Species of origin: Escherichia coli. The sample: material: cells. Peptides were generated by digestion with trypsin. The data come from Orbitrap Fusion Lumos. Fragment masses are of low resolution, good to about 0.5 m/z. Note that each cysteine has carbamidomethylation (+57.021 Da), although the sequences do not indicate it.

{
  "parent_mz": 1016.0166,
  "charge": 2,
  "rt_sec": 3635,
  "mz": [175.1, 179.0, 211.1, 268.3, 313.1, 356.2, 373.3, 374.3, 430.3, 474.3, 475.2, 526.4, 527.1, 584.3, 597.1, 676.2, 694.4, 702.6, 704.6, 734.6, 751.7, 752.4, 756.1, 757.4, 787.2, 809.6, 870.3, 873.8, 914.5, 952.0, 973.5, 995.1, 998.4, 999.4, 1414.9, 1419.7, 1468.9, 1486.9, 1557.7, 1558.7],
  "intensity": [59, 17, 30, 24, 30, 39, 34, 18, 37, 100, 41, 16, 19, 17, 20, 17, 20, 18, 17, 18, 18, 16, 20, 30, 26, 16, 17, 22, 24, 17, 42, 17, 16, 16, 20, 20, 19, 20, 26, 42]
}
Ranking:
1. ARGITINTSHVEYDTPTR (90%)
Mods: none
Elemental formula: C86H139N27O30
Calculated mass: 2030.0181 Da
Share of listed intensity explained: 41%
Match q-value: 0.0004
Protein's organism: Escherichia coli
Precursor neutral mass: 2030.019 Da
Ions assigned:
175.1: y1
373.3: y3
474.3: y4
752.4: y6
1419.7: y12
873.8: y15(2+)
914.5: b9
526.4: b10(2+)
1557.7: b14
356.2: y3-NH3
211.1: b2-NH3
475.2: y4 M+1